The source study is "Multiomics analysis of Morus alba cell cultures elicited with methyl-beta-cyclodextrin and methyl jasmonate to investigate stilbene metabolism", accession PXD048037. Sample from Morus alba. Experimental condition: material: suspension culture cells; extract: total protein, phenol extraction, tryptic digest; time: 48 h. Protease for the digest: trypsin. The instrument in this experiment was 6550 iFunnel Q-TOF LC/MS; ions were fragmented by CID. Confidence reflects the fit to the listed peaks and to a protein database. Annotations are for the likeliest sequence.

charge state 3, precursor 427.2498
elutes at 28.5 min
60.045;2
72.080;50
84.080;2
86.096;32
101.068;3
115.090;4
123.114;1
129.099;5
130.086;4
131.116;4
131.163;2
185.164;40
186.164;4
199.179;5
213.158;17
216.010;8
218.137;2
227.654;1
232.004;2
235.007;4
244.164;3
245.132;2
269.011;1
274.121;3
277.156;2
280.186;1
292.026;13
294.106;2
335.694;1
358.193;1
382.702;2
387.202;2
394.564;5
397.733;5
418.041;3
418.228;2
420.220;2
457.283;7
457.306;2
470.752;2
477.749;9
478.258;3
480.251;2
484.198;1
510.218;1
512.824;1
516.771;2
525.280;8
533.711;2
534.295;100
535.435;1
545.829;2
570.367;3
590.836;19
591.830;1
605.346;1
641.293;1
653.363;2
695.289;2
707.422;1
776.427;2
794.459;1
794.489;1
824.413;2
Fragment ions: 244.16 [y2] | 457.28 [y4] | 570.37 [y5] | 707.42 [y6] | 794.46 [y7] | 397.73 [y7(2+)] | 477.75 [y8(2+)] | 534.30 [y9(2+)] | 590.84 [y10(2+)] | 213.16 [b2] | 130.09 [y1-NH3] | 525.28 [y9-H2O(2+)] | 185.16 [a2] | 274.12 [LC[Carbamidomethyl] internal] | 387.20 [ILC[Carbamidomethyl] internal] | 60.05 [S immonium] | 72.08 [V immonium] | 84.08 [K-NH3 immonium] | 86.10 [L/I immonium]
Rank 1: VILC[Carbamidomethyl]SHLGRPK, 99%
Modifications: carbamidomethylation on C4; Formula: C56H98N18O14S; Theoretical neutral mass: 1278.7231 Da; Precursor mass error: +3.5 ppm; Share of listed intensity explained: 73%; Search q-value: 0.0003; Residues the ladder does not order: G8-R9, P10-K11